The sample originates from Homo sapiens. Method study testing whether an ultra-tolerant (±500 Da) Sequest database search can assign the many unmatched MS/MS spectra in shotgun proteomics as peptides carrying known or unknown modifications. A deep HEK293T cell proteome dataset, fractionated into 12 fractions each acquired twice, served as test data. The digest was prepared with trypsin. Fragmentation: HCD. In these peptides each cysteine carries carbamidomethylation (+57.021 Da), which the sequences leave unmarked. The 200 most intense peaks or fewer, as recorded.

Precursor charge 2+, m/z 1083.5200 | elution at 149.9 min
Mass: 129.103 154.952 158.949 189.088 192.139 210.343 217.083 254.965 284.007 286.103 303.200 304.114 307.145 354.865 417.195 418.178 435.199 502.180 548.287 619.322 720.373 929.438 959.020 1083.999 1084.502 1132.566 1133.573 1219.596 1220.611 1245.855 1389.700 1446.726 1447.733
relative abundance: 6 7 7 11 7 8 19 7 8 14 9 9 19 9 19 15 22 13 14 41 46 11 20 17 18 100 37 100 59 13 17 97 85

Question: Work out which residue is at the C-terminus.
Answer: Lysine, K.

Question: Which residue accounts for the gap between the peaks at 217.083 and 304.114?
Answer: The spacing comes out at 87.031. That corresponds to serine (S), residue mass 87.032.

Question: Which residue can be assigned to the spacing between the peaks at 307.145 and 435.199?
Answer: Observed 128.054, residue mass 128.059, matched to glutamine (Q).

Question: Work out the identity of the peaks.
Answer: y2 +CK 307.145, y3 +Q 435.199, y4 +I 548.287, y5 +A 619.322, y6 +T 720.373, y10 1132.566, y11 +S 1219.596, y13 +GL 1389.700, y14 +G 1446.726, b2 +SE 217.083, b3 +S 304.114, y1-H2O 129.103, y3-NH3 418.178, b3-H2O 286.103, b5-H2O 502.180, a2 189.088, TDSL internal 417.195, y10+i 1133.573, y14+i 1447.733

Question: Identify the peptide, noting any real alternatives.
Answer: SESTDSLGGLSPSEVTAIQCK, very strong

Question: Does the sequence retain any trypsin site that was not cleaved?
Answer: There are none.

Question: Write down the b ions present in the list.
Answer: b2 and b3.

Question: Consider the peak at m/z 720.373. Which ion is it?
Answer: m/z 720.373 is due to y6, that is, the last 6 residues (TAIQCK), charge 1+.

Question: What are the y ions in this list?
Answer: y2, y3, y4, y5, y6, y10, y11, y13 and y14.